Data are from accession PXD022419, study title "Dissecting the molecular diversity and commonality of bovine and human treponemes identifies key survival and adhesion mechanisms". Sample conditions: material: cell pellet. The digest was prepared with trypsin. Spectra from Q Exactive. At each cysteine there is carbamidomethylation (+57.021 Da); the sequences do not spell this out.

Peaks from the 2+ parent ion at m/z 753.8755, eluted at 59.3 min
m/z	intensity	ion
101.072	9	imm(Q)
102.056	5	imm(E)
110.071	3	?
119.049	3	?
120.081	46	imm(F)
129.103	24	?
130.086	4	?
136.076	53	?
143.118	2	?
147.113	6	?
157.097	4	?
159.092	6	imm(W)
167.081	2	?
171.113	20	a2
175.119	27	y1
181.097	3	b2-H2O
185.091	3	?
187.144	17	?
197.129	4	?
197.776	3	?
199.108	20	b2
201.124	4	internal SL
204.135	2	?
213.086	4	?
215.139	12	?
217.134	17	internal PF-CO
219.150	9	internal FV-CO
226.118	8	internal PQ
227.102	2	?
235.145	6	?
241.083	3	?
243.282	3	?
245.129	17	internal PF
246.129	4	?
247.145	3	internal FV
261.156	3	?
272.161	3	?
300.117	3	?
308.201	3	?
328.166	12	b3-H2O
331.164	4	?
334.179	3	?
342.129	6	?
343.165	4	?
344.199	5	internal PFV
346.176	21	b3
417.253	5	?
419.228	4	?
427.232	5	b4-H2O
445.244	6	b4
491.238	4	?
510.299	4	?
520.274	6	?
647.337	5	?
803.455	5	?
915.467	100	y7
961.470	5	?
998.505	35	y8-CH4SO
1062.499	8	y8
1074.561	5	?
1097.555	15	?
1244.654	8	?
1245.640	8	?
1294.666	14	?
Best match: TPFVM[+15.9949]PQSLWER - strong, 90%
Modified residues: oxidation on M5 | Elemental formula: C69H103N17O19S | Calculated monoisotopic mass: 1505.7337 Da | Error: +1.8 ppm | Intensity explained: 58% | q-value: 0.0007 | Protein match: Threonine--tRNA ligase (thrS, A0A0B7GZ01) | Measured neutral mass: 1505.736 Da